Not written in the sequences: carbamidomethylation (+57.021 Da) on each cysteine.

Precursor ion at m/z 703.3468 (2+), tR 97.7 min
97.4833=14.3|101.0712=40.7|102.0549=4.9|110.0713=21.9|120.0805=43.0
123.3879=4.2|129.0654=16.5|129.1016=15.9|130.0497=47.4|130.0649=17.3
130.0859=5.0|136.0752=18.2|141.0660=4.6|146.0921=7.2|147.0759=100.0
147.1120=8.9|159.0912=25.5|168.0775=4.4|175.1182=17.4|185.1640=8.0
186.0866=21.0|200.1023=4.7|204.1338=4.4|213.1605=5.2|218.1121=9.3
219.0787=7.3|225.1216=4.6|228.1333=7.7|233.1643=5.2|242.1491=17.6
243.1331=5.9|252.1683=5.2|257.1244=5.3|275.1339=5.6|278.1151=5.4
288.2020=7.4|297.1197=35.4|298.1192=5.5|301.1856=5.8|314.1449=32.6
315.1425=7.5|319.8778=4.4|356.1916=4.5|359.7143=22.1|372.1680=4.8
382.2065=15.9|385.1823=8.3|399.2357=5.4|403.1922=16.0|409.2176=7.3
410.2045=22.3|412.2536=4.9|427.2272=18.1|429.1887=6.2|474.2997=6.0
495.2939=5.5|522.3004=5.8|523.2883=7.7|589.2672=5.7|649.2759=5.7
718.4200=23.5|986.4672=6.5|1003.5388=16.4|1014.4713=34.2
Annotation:
y_1 +Q: 147.0759
y_2 +A: 218.1121
y_3 +G: 275.1339
y_4 +Q: 403.1922
y_5 +W: 589.2672
b_2 +QG: 186.0866
b_3 +Q: 314.1449
b_4 +I: 427.2272
y_1-H2O: 129.0654
y_1-NH3: 130.0497
y_2-H2O: 200.1023
y_3-H2O: 257.1244
y_4-H2O: 385.1823
b_2-H2O: 168.0775
b_3-NH3: 297.1197
b_4-H2O: 409.2176
b_4-NH3: 410.2045
b_5-H2O: 522.3004
b_5-NH3: 523.2883
b_8-NH3: 986.4672
a_1: 101.0712
a_4: 399.2357
QI internal: 242.1491
YN internal: 278.1151
WQ internal: 315.1425
WQG internal: 372.1680
GQII internal: 412.2536
NWQ internal: 429.1887
imm. Y: 136.0752
imm. W: 159.0912
Proposed peptide: QGQIIYNWQGAQ
Probability: 99%
Mods: none | Chemical formula: C63H92N18O19 | Precursor error: +0.3 ppm | Intensity explained: 58% | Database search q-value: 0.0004 | Measured neutral mass: 1404.679 Da | Peptide ends: one end was not made by the enzyme | Order not fixed by the main ion series: Q1-G2, I5-N7

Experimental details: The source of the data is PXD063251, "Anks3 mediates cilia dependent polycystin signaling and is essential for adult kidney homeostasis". Source species: Mus musculus. The digesting enzyme was trypsin. Spectra from Q Exactive Plus.